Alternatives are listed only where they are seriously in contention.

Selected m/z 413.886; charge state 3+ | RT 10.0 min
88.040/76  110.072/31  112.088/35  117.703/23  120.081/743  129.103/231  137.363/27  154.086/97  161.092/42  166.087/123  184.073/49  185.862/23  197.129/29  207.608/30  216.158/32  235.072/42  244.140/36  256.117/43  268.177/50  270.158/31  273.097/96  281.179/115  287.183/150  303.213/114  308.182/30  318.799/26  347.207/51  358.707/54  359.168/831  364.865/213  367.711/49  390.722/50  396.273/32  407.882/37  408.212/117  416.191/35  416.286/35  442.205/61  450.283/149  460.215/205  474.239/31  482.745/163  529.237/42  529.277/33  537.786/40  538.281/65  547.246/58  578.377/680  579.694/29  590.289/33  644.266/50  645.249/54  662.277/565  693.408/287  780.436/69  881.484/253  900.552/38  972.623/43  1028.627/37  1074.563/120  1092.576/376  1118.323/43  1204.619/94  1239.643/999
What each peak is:
y1: 166.087
y3: 450.283
y4: 578.377
y5: 693.408
y5++: 347.207
y6: 780.436
y6++: 390.722
y7: 881.484
b2: 244.140
b3: 359.168
b4: 460.215
b5: 547.246
b6: 662.277
b9: 1074.563
b9++: 537.786
y4-NH3++: 281.179
b4-H2O: 442.205
b5-H2O: 529.237
b6-H2O: 644.266
b6-NH3: 645.249
b9-NH3++: 529.277
prec-H2O+++: 407.882
prec-NH3+++: 408.212
prec: 1239.643
immonium D: 88.040
immonium R-NH3: 112.088
immonium F: 120.081
Shortlist: {"RSDTSDKRKF": "very high"}
Elemental formula: C51H86N18O18 | Bonds covered: 7 of 9 | Protein: Interferon-induced GTP-binding protein Mx1 (MX1, P20591) | Protein positions: 633-642 | Taxon: Homo sapiens | Precursor neutral mass: 1238.636 Da

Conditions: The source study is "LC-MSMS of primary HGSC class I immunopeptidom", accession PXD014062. Derived from Homo sapiens. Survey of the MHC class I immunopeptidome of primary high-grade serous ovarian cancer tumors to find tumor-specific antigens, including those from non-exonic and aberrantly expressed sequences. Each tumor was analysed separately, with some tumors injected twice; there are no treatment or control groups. Tumor homogenized in CHAPS lysis buffer; MHC class I peptides immunoprecipitated with W6/32 antibody beads, dried; nano-LC C18 56-min gradient on Q Exactive HF, data-dependent top-20 MS/MS. The peptides went into the measurement without being digested by a protease. Run on Q Exactive HF.